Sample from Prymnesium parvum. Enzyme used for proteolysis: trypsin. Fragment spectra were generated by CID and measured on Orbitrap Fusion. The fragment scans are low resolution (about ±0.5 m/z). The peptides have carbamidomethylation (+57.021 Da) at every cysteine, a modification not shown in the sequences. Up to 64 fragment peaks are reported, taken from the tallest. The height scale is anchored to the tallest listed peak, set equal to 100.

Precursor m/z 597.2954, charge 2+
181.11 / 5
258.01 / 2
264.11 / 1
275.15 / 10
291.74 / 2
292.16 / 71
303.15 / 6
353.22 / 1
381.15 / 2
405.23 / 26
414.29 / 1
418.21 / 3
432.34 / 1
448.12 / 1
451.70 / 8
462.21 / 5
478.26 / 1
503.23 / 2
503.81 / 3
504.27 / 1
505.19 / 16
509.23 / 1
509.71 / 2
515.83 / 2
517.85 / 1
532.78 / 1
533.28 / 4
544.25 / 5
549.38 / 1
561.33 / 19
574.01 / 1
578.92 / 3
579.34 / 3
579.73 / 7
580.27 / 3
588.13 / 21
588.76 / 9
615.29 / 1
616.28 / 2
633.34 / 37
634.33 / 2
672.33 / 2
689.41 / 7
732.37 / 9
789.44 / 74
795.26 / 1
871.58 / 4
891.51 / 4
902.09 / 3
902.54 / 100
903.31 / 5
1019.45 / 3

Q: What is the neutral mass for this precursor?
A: The neutral mass is 1192.576 Da, from (m/z − 1.00728) × 2.

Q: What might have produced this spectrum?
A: YQIGVQSDGAR
Assignment confidence: secure

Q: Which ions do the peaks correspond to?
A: 275.15 is b2-NH3; 292.16 is b2; 303.15 is y3; 405.23 is b3; 418.21 is y4; 451.70 is y9 2+; 462.21 is b4; 505.19 is y5; 533.28 is a5; 544.25 is b5-NH3; 561.33 is b5; 588.13 is parent-H2O 2+; 633.34 is y6; 634.33 is y6 13C; 689.41 is b6; 732.37 is y7; 789.44 is y8; 891.51 is b8; 902.54 is y9; 1019.45 is b10